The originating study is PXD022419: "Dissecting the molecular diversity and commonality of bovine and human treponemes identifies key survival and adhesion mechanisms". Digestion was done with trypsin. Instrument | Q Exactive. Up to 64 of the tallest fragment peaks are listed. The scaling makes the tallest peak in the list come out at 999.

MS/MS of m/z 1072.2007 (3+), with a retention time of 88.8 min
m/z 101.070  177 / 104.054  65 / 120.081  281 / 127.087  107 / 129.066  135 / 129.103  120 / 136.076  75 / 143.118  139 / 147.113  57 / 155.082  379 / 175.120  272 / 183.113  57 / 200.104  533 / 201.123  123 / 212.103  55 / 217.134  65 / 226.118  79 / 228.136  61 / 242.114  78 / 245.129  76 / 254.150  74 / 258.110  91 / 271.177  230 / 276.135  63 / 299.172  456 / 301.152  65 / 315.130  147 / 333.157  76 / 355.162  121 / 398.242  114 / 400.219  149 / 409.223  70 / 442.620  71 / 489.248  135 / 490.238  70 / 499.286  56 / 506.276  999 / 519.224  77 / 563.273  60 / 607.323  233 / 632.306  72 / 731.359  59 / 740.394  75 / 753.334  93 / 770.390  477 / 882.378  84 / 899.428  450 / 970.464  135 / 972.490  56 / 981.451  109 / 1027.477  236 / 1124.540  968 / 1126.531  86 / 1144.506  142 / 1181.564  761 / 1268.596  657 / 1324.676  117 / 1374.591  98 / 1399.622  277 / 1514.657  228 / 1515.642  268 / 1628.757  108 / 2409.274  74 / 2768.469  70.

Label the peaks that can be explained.
175.120: y1, 409.223: y3, 506.276: y4, 607.323: y5, 770.390: y6, 899.428: y7, 970.464: y8, 1027.477: y9, 1124.540: y10, 1181.564: y11, 1268.596: y12, 1514.657: y14, 129.066: b2, 200.104: b3, 299.172: b4, 398.242: b5, 499.286: b6, 489.248: y4-NH3, 245.129: y4-NH3++, 740.394: b9-H2O, 101.070: a2, 271.177: a4, 127.087: int. GP-CO, 155.082: int. GP, 183.113: int. VT-H2O, 201.123: int. VT, 212.103: int. GPG, 226.118: int. PGA, 242.114: int. SGP, 258.110: int. QE, 276.135: int. FQ, 315.130: int. QEG, 333.157: int. GFQ, 355.162: int. PGAE, 104.054: imm. M, 120.081: imm. F, 136.076: imm. Y

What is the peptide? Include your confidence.
GAAVVTTGTVVGFQEGIIDMSGPGAEYTPFSR [99%]